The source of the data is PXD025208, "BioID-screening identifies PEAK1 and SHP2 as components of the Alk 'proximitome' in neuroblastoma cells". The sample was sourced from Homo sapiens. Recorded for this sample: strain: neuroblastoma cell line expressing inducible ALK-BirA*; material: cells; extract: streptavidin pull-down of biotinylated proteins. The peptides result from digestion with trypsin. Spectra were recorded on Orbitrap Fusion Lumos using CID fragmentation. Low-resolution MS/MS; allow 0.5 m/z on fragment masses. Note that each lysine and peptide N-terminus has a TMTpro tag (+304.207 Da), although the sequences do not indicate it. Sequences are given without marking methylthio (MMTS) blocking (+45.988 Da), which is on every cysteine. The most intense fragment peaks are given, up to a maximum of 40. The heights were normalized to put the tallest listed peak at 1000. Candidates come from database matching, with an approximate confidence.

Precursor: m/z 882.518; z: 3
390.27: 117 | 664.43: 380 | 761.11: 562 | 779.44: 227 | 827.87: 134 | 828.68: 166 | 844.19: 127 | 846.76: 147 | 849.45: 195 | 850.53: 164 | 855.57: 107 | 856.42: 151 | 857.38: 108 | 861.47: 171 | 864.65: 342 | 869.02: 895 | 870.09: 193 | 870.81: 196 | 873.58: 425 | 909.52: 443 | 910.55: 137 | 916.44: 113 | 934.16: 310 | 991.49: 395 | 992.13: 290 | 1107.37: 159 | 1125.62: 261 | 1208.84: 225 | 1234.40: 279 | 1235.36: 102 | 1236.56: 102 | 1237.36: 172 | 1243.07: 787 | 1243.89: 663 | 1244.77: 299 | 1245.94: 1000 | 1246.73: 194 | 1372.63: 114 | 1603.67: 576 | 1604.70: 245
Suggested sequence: GKDSEPKPDDGRK
Confidence: fairly confident, 90%
Modifications: only the fixed ones; Protein: Kinase D-interacting substrate of 220 kDa (KIDINS220, Q9ULH0); Protein positions: 1436-1448; Protein's organism: Homo sapiens; Order not shown by the fragments: G1-D3, S4-E5, P6-K7, P8-D9, G11-K13
Fragment ions: y4^2 = 390.27 | y3 = 664.43 | y8^2 = 761.11 | y4 = 779.44 | b7^2 = 827.87 | y10^2 = 869.02 | b3 = 909.52 | b3+i = 910.55 | b9^2 = 934.16 | y6 or b10^2 = 991.49 | b5 = 1125.62